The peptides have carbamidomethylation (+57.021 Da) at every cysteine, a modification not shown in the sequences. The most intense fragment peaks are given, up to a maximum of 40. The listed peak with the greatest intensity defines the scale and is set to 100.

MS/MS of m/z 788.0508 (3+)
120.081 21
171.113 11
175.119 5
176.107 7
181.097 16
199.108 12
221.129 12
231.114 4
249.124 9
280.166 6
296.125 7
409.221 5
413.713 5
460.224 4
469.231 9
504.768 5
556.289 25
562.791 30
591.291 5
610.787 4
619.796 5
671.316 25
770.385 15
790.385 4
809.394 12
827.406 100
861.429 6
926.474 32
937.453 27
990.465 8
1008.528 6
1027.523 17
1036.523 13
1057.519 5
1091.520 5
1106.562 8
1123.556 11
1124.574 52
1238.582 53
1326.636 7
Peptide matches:
  FTEGRFAQVSDPTVGVDFFSR | 0.99
Modifications: none
Backbone bonds with an ion: 15 of 20
Organism: Homo sapiens
Order not shown by the fragments: F1-T2, E3-R5, F6-A7, F19-S20
Peak annotations: imm(F) at 120.081, PT-28 internal at 171.113, y1 at 175.119, PT-18 internal at 181.097, PT internal at 199.108, a2 at 221.129, b2-18 at 231.114, b2 at 249.124, y3 at 409.221, b8-18(2+) at 460.224, b8(2+) at 469.231, y4 at 556.289, y10(2+) at 562.791, b5 at 591.291, b11-18(2+) at 610.787, b11(2+) at 619.796, y5 at 671.316, y6 at 770.385, b7 at 809.394, y7 at 827.406, y8 at 926.474, b8 at 937.453, a9 at 1008.528, y9 at 1027.523, b9 at 1036.523, y19(2+) at 1057.519, y10-18 at 1106.562, b10 at 1123.556, y10 at 1124.574, b11 at 1238.582, y12 at 1326.636

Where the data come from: The sample was prepared from Homo sapiens. The digesting enzyme was trypsin. The method of fragmentation was HCD.